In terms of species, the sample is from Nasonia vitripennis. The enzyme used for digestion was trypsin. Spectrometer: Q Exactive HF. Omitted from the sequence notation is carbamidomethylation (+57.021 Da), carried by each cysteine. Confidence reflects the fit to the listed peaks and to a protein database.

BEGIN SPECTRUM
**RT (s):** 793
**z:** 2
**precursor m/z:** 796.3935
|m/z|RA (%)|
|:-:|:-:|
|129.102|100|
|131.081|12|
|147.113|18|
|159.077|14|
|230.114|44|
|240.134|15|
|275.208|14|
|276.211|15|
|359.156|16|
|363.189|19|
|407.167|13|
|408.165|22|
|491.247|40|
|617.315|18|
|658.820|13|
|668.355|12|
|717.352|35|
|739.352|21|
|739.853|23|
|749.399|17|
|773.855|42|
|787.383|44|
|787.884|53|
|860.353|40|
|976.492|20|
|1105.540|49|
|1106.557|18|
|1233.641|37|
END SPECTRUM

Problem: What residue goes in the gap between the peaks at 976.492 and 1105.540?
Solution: The peaks are 129.048 apart, matching glutamate (E) with residue mass 129.043.

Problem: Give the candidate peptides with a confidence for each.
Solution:
#1 SAAEKEEDKIQSEK	99%

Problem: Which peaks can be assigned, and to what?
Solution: 147.11 y1 | 363.19 y3 | 491.25 y4 | 976.49 y8 | 1105.54 y9 | 1233.64 y10 | 617.32 y10^2 | 717.35 y12^2 | 159.08 b2 | 230.11 b3 | 359.16 b4 | 860.35 b8 | 658.82 b12^2 | 129.10 y1-H2O | 131.08 a2 | 787.38 precursor-H2O^2 | 787.88 precursor-NH3^2